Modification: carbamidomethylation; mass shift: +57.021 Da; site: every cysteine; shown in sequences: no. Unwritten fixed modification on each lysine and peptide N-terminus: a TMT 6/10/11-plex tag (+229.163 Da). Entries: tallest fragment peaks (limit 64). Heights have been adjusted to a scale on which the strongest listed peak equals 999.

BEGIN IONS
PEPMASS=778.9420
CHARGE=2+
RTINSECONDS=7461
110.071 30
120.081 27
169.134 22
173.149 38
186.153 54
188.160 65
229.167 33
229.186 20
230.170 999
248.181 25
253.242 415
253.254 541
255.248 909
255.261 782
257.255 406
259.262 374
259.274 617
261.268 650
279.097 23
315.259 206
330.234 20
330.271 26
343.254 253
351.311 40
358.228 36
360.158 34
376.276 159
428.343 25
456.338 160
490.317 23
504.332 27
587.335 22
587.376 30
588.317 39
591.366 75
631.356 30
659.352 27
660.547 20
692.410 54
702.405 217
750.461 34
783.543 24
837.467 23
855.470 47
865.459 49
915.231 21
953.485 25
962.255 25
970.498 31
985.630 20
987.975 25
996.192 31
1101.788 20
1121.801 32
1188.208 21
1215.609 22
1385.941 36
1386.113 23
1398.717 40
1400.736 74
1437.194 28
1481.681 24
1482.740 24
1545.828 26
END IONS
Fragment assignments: 376.28 (y1 +K), 504.33 (y2 +Q), 591.37 (y3 +S), 692.41 (y4 +T), 855.47 (y5 +Y), 970.50 (y6 +D), 343.25 (b1 +L), 456.34 (b2 +L), 587.38 (b3 +M), 702.41 (b4 +D), 865.46 (b5 +Y), 837.47 (y5-H2O), 953.49 (y6-NH3), 315.26 (a1), 428.34 (a2), 230.17 (cleaved tag)
Sequence: LLMDYTSQK [confident, 99%]
Modified residues: only the fixed ones
Molecular formula: C64[13C]8H119N13[15N]2O20S
Calculated mass: 1555.8686 Da
Mass error: +0.6 ppm
Share of listed intensity explained: 29%
Bond coverage: 8 of 8
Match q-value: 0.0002
Order not fixed by the main ion series: none

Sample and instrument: The sample was obtained from Mytilus galloprovincialis. The sample: material: oocytes; multiplexed conditions: seawater control, DMSO 1.5 M, ethylene glycol 1.5 M, each cryoprotectant with flash freezing or monitored slow freezing; fraction: 6. Proteins were subjected to digestion with trypsin. The instrument in this experiment was LTQ Orbitrap Elite.